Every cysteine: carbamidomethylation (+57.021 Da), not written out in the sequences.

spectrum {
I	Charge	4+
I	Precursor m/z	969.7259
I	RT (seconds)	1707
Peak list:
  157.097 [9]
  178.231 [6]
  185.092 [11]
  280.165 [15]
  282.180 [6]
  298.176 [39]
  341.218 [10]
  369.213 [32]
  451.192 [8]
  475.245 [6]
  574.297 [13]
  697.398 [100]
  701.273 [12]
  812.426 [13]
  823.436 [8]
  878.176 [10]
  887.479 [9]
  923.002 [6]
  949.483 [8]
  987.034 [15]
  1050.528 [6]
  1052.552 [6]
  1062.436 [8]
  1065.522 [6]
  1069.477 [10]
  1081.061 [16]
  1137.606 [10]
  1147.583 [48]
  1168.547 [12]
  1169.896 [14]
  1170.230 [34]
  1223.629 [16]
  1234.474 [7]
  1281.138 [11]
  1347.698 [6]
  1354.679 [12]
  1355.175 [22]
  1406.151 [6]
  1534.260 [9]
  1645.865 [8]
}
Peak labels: 697.398 y6, 812.426 y7 +D, 949.483 y8 +H, 475.245 y8++, 1050.528 y9 +T, 1147.583 y10 +P, 574.297 y10++, 1347.698 y12 +SL, 1645.865 y15 +GLQ, 823.436 y15++, 887.479 y16++ +K, 923.002 y17++ +A, 987.034 y19++ +GA, 1052.552 y20++ +M, 1081.061 y21++ +G, 1137.606 y22++ +L, 1223.629 y24++ +GD, 1281.138 y25++ +D, 1354.679 y26++ +F, 1065.522 y32+++, 1169.896 y35+++ +PSE, 185.092 b2 +SP, 298.176 b3 +L, 369.213 b4 +A, 1069.477 b12, 1168.547 b13 +V, 280.165 b3-H2O, 157.097 a2, 341.218 a4, 282.180 int. PLA, 451.192 int. PTHD, 1170.230 y35+++ M+1, 1355.175 y26++ M+1
Proposed sequence: SPLAPSEGAGSDVFDGDLGMGAAKGLQSLPTHDPSPLQR
Match confidence: very strong
Modified residues: none
Molecular formula: C166H263N47O58S
Precursor error: -1.3 ppm
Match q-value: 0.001
Protein match: Receptor tyrosine-protein kinase erbB-2 (ERBB2, P04626)
Organism: Homo sapiens
Measured neutral mass: 3874.874 Da

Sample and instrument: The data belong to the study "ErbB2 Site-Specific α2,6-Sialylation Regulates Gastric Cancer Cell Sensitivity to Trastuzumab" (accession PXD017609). The sample is from Homo sapiens. Sample details: material: ErbB2 immunoprecipitate, gel band. Proteins were cut into peptides with trypsin. Acquisition: HCD on Orbitrap Fusion.